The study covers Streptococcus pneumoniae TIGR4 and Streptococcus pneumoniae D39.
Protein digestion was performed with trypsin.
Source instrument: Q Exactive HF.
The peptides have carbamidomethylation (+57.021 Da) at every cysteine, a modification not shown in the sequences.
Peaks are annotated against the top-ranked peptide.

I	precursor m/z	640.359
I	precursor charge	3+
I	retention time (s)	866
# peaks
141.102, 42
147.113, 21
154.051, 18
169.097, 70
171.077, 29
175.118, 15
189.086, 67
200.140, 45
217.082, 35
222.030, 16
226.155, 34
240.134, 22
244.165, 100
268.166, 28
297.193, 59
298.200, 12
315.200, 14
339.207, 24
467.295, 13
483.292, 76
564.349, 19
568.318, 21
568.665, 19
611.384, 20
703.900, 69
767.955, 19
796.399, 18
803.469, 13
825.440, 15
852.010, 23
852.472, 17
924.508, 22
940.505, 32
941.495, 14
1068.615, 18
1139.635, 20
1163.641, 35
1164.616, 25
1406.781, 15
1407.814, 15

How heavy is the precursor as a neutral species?
Computed: 1918.055 Da. Method: (m/z − 1.00728) × 3.

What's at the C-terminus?
It is lysine (K).

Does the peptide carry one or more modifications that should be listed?
No modification to report.

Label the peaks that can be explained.
147.113: y1 +K; 244.165: y2 +P; 315.200: y3 +A; 483.292: y5 +PA; 611.384: y6 +K; 940.505: y9 +EEA; 1068.615: y10 +K; 1139.635: y11 +A; 1406.781: y14 +PAV; 703.900: y14++; 767.955: y15++ +K; 803.469: y16++ +A; 852.010: y17++ +P; 217.082: b2 +SE; 226.155: y2-H2O; 297.193: y3-H2O; 189.086: a2; 141.102: int PA-CO; 169.097: int PA; 200.140: int AK; 240.134: int PAA; 268.166: int PAV; 467.295: int PAVAK; 564.349: int PAKPAV

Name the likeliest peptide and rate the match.
SEPAKPAVAKEEAKPAAPK
Confidence: 99%

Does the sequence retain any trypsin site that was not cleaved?
Missed sites: 1, after K10.

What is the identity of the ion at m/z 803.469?
The peak at m/z 803.469 is assigned to y16++, which represents the last 16 residues (AKPAVAKEEAKPAAPK), charge 2+.

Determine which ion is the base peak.
m/z 244.165, ion y2, the last 2 residues (PK), charge 1+.